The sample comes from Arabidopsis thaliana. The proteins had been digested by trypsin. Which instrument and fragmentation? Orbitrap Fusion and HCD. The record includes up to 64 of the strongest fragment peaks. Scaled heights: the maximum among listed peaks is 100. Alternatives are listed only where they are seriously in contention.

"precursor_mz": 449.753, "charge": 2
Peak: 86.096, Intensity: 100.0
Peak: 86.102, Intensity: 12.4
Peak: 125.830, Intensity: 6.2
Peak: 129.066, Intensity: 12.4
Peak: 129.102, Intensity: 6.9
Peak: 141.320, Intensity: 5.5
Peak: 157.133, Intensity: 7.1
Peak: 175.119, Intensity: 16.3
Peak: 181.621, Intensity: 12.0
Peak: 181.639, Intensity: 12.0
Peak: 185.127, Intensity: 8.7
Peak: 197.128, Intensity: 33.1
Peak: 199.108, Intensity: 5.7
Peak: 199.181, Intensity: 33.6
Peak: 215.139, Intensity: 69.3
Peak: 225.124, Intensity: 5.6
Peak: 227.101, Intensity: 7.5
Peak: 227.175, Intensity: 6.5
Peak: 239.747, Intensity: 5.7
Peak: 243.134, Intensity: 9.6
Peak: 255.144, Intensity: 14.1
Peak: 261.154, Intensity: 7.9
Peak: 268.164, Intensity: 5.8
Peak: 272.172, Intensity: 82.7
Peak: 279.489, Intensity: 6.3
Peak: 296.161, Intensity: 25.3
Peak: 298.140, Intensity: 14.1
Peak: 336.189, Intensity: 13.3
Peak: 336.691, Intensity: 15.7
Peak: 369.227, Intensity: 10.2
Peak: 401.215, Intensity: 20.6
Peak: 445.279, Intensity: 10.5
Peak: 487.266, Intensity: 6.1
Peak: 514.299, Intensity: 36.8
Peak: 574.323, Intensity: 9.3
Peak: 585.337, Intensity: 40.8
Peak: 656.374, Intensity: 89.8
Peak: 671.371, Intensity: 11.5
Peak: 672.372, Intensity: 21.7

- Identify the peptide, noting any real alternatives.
  EIAALEPR
Estimated probability: 99%

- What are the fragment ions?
  - 175.119: y1
- 272.172: y2
- 401.215: y3
- 514.299: y4
- 585.337: y5
- 656.374: y6
- 243.134: b2
- 255.144: y2-NH3
- 225.124: b2-H2O
- 296.161: b3-H2O
- 215.139: a2
- 157.133: int IA-CO
- 185.127: int IA
- 199.108: int EP-CO
- 227.101: int EP
- 86.096: Imm-L/I

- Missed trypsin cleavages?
  The peptide contains none.

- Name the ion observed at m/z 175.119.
  Ion y1 is the peak at m/z 175.119: the last residue (R), charge 1+.